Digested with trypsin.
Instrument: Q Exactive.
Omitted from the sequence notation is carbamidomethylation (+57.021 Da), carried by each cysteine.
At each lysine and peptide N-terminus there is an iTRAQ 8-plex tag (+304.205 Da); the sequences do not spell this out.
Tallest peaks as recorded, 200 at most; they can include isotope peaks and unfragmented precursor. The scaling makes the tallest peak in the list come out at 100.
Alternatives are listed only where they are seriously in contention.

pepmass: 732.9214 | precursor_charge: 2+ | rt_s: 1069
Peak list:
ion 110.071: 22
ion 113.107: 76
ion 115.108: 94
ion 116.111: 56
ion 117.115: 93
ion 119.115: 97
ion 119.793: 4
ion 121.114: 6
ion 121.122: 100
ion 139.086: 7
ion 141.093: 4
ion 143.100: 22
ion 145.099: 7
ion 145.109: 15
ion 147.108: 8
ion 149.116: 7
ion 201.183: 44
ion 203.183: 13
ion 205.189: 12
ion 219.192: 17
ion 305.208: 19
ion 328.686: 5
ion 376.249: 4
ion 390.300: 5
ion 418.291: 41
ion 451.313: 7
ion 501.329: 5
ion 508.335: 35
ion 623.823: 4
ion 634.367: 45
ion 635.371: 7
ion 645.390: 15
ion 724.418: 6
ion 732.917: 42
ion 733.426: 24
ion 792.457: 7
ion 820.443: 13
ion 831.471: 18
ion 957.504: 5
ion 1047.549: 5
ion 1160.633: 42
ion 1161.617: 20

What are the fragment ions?
ion	m/z
y1 +K	451.313
y2 +G	508.335
y3 +H	645.390
y4 +W	831.471
y6 +TD	1047.549
b1 +L	418.291
b3 +TD	634.367
b4 +W	820.443
b5 +H	957.504
b2-H2O	501.329
a1	390.300
precursor++	732.917
imm H	110.071
intact tag	305.208
tag reporter	113.107
tag reporter	115.108
tag reporter	116.111
tag reporter	117.115
tag reporter	119.115
tag reporter	121.114
tag reporter	121.122
b3 13C	635.371

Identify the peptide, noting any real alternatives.
  LTDWHGK (probable, 95%)

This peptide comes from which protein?
phosphoenolpyruvate carboxykinase (GTP) (A0A499PP01), residues 391 to 397.

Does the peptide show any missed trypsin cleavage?
Missed cleavages: none.

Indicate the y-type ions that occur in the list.
y1, y2, y3, y4 and y6.